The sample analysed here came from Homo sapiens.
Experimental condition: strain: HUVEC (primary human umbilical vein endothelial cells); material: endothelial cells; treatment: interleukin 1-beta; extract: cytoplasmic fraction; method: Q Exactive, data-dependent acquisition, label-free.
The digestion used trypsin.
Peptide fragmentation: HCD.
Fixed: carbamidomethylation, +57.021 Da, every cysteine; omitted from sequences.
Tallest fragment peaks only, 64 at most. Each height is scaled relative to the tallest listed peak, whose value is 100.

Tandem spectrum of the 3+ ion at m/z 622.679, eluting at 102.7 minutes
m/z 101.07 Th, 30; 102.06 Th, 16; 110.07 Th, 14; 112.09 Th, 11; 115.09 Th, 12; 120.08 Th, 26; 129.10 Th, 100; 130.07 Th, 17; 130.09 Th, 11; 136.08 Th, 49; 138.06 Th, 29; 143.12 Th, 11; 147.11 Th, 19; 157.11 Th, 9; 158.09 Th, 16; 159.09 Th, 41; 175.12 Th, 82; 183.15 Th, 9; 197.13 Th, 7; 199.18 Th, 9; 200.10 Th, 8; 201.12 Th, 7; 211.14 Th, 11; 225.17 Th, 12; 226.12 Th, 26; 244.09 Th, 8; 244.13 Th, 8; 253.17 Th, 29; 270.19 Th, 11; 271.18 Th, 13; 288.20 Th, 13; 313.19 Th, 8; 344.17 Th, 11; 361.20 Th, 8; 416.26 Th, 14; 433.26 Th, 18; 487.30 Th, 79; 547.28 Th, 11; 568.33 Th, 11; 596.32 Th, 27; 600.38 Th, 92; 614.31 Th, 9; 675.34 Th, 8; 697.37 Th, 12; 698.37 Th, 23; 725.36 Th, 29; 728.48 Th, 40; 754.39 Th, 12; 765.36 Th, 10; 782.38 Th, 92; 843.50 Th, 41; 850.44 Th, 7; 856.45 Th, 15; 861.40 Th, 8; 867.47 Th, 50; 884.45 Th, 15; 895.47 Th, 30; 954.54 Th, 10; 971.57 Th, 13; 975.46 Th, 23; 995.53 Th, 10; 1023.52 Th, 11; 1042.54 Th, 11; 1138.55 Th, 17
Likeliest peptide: RLYYEGLQDKLAQIR (high, 99%)
Calculated mass: 1865.0159 Da
Share of listed intensity explained: 64%
Cleavages seen: 13 of 14
Protein: Hepatocyte growth factor-regulated tyrosine kinase substrate (HGS, O14964)
Observed mass: 1865.015 Da
Fragment ions: y1 = 175.12, y2 = 288.20, y3 = 416.26, y4 = 487.30, y5 = 600.38, y6 = 728.48, y7 = 843.50, y8 = 971.57, b2 = 270.19, b3 = 433.26, b4 = 596.32, b5 = 725.36, b6 = 782.38, b7 = 895.47, b8 = 1023.52, b9 = 1138.55, y1-H2O = 157.11, y1-NH3 = 158.09, y2-NH3 = 271.18, y8-NH3 = 954.54, b2-NH3 = 253.17, b6-NH3 = 765.36, a5 = 697.37, a6 = 754.39, a7 = 867.47, a8 = 995.53, internal-AQ = 200.10, internal-QD = 244.09, internal-DK = 244.13, internal-LAQ = 313.19, immonium Q = 101.07, immonium E = 102.06, immonium R-NH3 = 112.09, immonium Y = 136.08